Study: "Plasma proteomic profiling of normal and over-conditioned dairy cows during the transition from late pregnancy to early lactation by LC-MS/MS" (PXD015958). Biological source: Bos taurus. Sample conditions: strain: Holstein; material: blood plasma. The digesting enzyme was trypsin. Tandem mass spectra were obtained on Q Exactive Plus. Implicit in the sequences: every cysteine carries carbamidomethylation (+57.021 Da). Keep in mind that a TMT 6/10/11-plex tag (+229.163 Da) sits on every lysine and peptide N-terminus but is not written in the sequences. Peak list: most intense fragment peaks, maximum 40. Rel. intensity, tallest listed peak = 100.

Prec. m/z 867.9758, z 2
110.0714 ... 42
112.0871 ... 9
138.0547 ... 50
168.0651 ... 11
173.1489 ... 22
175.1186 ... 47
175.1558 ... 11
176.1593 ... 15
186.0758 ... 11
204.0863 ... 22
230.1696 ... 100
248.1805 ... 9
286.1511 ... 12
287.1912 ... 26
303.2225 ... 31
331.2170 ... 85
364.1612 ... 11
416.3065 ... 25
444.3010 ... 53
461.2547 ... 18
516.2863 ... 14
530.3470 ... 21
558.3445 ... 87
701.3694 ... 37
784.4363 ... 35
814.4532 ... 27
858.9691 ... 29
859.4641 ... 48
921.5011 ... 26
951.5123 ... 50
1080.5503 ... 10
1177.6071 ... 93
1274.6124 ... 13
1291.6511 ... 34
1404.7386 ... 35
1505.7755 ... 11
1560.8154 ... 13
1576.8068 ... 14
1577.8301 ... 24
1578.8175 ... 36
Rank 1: TLNPEHLGQGGVQR
Est. probability: 0.99
Next best: none found
PTMs: only the fixed ones
Elemental formula: C71[13C]4H124N23[15N]O23
Calculated mass: 1733.9376 Da
Error: -0.3 ppm
Intensity explained: 77%
Bonds covered: 9 of 13
Species: Bos taurus
Precursor neutral mass: 1733.937 Da
Order not shown by the fragments: G8-Q9, G10-Q13
Fragment ions:
110.0714 ... 42 [Imm-H]
112.0871 ... 9 [Imm-R-NH3]
138.0547 ... 50 [?]
168.0651 ... 11 [?]
173.1489 ... 22 [?]
175.1186 ... 47 [y1]
175.1558 ... 11 [?]
176.1593 ... 15 [?]
186.0758 ... 11 [?]
204.0863 ... 22 [?]
230.1696 ... 100 [tag ion]
248.1805 ... 9 [?]
286.1511 ... 12 [y2-NH3]
287.1912 ... 26 [?]
303.2225 ... 31 [a1]
331.2170 ... 85 [b1]
364.1612 ... 11 [internal PEH]
416.3065 ... 25 [a2]
444.3010 ... 53 [b2]
461.2547 ... 18 [?]
516.2863 ... 14 [y5]
530.3470 ... 21 [a3]
558.3445 ... 87 [b3]
701.3694 ... 37 [y7]
784.4363 ... 35 [b5]
814.4532 ... 27 [y8]
858.9691 ... 29 [parent-H2O++]
859.4641 ... 48 [parent-NH3++]
921.5011 ... 26 [b6]
951.5123 ... 50 [y9]
1080.5503 ... 10 [y10]
1177.6071 ... 93 [y11]
1274.6124 ... 13 [y12-NH3]
1291.6511 ... 34 [y12]
1404.7386 ... 35 [y13]
1505.7755 ... 11 [?]
1560.8154 ... 13 [?]
1576.8068 ... 14 [?]
1577.8301 ... 24 [?]
1578.8175 ... 36 [?]